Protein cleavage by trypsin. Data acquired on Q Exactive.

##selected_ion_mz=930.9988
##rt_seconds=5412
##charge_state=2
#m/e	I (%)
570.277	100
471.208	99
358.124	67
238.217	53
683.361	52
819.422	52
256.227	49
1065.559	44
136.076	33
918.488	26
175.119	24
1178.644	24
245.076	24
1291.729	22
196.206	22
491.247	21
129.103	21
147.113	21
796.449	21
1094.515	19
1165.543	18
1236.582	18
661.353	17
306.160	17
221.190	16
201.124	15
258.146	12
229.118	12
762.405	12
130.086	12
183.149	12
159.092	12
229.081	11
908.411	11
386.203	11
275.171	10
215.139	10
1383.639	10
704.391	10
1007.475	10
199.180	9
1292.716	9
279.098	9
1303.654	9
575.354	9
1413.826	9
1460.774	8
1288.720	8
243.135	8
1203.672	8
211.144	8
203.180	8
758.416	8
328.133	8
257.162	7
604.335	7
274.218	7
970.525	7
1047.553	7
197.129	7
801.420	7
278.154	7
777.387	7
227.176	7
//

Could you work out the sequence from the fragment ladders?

Precursor m/z 930.9988, charge 2+, neutral mass 1859.983 Da.

Starting from water plus a proton (19.018), the y series reads from the C-terminus:
y1 147.113: +128.095 = K
y2 275.171: +128.058 = Q
y4 491.247: +216.076 = a gap consistent with D + T, or E + S
y5 604.335: +113.088 = L/I
y6 661.353: +57.018 = G
y7 762.405: +101.052 = T
y8 819.422: +57.017 = G
y9 918.488: +99.066 = V
y10 1065.559: +147.071 = F
y11 1178.644: +113.085 = L/I
y12 1291.729: +113.085 = L/I
From the last y ion to the intact peptide (MH+): 569.26 = an open gap

b series from the N-terminal end, starting value H+ (1.007):
b2 229.081: +228.074 = a gap consistent with M + P, or N + N
b3 358.124: +129.043 = E
b4 471.208: +113.084 = L/I
b5 570.277: +99.069 = V
b6 683.361: +113.084 = L/I
b7 796.449: +113.088 = L/I

Reading, N- to C-terminus: [228.074 Da]ELVLLFVGTGL[216.076 Da]QK (unresolved stretches are given as masses). Mass does not tell L from I, so L stands for either.

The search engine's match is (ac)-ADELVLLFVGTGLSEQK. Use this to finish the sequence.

(ac)-AD accounts for the 228.074 gap (calc. 228.075).
SE accounts for the 216.076 gap (calc. 216.075).
Peptide mass: 1859.988 Da (calculated).

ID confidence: 99%
Assignments: 147.113 [y1 +K], 275.171 [y2 +Q], 491.247 [y4 +SE], 604.335 [y5 +L], 661.353 [y6 +G], 762.405 [y7 +T], 819.422 [y8 +G], 918.488 [y9 +V], 1065.559 [y10 +F], 1178.644 [y11 +L], 1291.729 [y12 +L], 229.081 [b2 +(ac)-AD], 358.124 [b3 +E], 471.208 [b4 +L], 570.277 [b5 +V], 683.361 [b6 +L], 796.449 [b7 +L], 129.103 [y1-H2O], 130.086 [y1-NH3], 257.162 [y2-H2O], 258.146 [y2-NH3], 386.203 [y3-H2O], 1047.553 [y10-H2O], 199.180 [int. LL-CO], 201.124 [int. LS], 215.139 [int. EL-CO], 227.176 [int. LL], 243.135 [int. EL], 245.076 [int. DE]